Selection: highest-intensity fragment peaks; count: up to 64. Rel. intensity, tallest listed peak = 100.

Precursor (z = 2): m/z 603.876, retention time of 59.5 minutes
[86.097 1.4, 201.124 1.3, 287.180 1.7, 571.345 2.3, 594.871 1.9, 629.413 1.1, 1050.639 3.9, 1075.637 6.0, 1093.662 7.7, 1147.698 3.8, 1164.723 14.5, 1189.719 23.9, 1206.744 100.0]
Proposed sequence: RPRGLRPLEL, probability 0.60
Measured neutral mass: 1205.737 Da
Fragment ions:
[86.097 1.4 "imm. L/I", 201.124 1.3 "?", 287.180 1.7 "?", 571.345 2.3 "?", 594.871 1.9 "p-H2O^2+", 629.413 1.1 "?", 1050.639 3.9 "y9", 1075.637 6.0 "b9", 1093.662 7.7 "?", 1147.698 3.8 "?", 1164.723 14.5 "?", 1189.719 23.9 "?", 1206.744 100.0 "p"]

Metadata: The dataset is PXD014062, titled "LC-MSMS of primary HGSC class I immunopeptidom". In terms of species, the sample is from Homo sapiens. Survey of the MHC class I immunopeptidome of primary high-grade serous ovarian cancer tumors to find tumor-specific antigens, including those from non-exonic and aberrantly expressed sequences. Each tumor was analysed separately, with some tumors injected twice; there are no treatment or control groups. Recorded for this sample: material: ovarian tumor tissue; clinical group: high-grade serous ovarian carcinoma; extract: MHC class I immunoprecipitated peptides (W6/32). The spectra come from peptides that were not subjected to protease digestion. The mass spectrometer was Q Exactive HF.